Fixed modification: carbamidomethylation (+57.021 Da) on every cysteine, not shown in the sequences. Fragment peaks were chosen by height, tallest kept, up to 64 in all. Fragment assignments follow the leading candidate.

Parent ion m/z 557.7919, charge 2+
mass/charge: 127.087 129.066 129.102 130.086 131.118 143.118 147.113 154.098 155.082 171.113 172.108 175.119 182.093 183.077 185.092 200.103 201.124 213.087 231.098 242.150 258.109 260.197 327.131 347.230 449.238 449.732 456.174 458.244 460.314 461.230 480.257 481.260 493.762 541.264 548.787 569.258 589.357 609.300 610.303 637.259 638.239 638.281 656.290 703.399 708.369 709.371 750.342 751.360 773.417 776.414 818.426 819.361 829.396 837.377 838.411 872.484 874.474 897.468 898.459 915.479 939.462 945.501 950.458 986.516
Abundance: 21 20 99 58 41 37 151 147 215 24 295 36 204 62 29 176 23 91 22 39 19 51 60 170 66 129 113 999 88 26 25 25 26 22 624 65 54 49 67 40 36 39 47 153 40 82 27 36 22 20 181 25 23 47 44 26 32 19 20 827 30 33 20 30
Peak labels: 147.113 y1 +K | 260.197 y2 +I | 347.230 y3 +S | 460.314 y4 +I | 589.357 y5 +E | 703.399 y6 +N | 818.426 y7 +D | 915.479 y8 +P | 458.244 y8 2+ | 986.516 y9 +A | 493.762 y9 2+ | 200.103 b2 +QA | 129.102 y1-H2O | 130.086 y1-NH3 | 897.468 y8-H2O | 898.459 y8-NH3 | 449.238 y8-H2O 2+ | 449.732 y8-NH3 2+ | 182.093 b2-H2O | 183.077 b2-NH3 | 637.259 b6-H2O | 638.239 b6-NH3 | 750.342 b7-H2O | 837.377 b8-H2O | 950.458 b9-H2O | 172.108 a2 | 548.787 prec-H2O 2+ | 185.092 internal PD-CO | 201.124 internal IS | 213.087 internal PD | 327.131 internal PDN | 456.174 internal PDNE | 569.258 internal PDNEI | 656.290 internal PDNEIS
Likeliest peptide: QAPDNEISIK (99%)
Modifications: none
Chemical formula: C47H79N13O18
Theoretical neutral mass: 1113.5666 Da
Share of listed intensity explained: 80%
Cleavages seen: 9 of 9
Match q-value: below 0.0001
Source protein: Cell growth-regulating nucleolar protein (Lyar, G3GWE6)
Position in protein: 324-333
Species: Cricetulus griseus
Order taken from the database: none

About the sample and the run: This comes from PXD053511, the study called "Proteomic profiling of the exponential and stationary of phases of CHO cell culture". The analysed material came from Cricetulus griseus. The sample: strain: CHO-K1GS (non-antibody producing); material: cell pellet; medium: CD FortiCHO with 4 mM L-glutamine; treatment: cycloheximide before harvest; dose: 100 µg/ml for 5 min; time: 96 h (exponential phase). Digestion protease: trypsin. Instrument and fragmentation method: Orbitrap Eclipse, HCD.